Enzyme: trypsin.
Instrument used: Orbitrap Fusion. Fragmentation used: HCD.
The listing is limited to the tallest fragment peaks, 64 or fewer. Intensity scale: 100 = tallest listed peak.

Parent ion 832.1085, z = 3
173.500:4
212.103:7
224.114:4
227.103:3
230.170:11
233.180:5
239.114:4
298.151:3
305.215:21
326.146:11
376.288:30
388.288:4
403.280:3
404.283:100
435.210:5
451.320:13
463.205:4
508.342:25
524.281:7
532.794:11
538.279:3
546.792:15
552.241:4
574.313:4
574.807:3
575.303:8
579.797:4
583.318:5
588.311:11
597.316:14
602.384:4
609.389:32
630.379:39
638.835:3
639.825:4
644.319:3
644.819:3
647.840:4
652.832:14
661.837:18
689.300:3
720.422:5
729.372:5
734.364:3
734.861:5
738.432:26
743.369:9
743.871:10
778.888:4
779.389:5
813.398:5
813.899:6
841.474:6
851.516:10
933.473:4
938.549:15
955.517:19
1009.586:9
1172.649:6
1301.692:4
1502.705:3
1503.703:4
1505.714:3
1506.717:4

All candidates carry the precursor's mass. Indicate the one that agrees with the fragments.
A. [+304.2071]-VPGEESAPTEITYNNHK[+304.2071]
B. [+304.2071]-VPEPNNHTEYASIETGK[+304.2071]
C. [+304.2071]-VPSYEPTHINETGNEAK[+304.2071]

B ([+304.2071]-VPEPNNHTEYASIETGK[+304.2071]).

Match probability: 99%
Assigned peaks: 451.320 -> y1 +K[+304.2071], 508.342 -> y2 +G, 609.389 -> y3 +T, 738.432 -> y4 +E, 851.516 -> y5 +I, 938.549 -> y6 +S, 1009.586 -> y7 +A, 1172.649 -> y8 +Y, 1301.692 -> y9 +E, 404.283 -> b1 +[+304.2071]-V, 630.379 -> b3 +PE, 841.474 -> b5 +PN, 955.517 -> b6 +N, 546.792 -> b7^2+ +H, 597.316 -> b8^2+ +T, 661.837 -> b9^2+ +E, 743.369 -> b10^2+ +Y, 778.888 -> b11^2+ +A, 720.422 -> y4-H2O, 538.279 -> b7-NH3^2+, 588.311 -> b8-H2O^2+, 652.832 -> b9-H2O^2+, 734.364 -> b10-H2O^2+, 734.861 -> b10-NH3^2+, 813.398 -> b12-H2O^2+, 376.288 -> a1, 602.384 -> a3, 212.103 -> internal PN, 227.103 -> internal PE, 239.114 -> internal HT, 326.146 -> internal PNN, 463.205 -> internal PNNH, 552.241 -> internal PEPNN, 689.300 -> internal PEPNNH, 305.215 -> tag ion, 743.871 -> b10^2+ M+1, 779.389 -> b11^2+ M+1, 813.899 -> b12-H2O^2+ M+1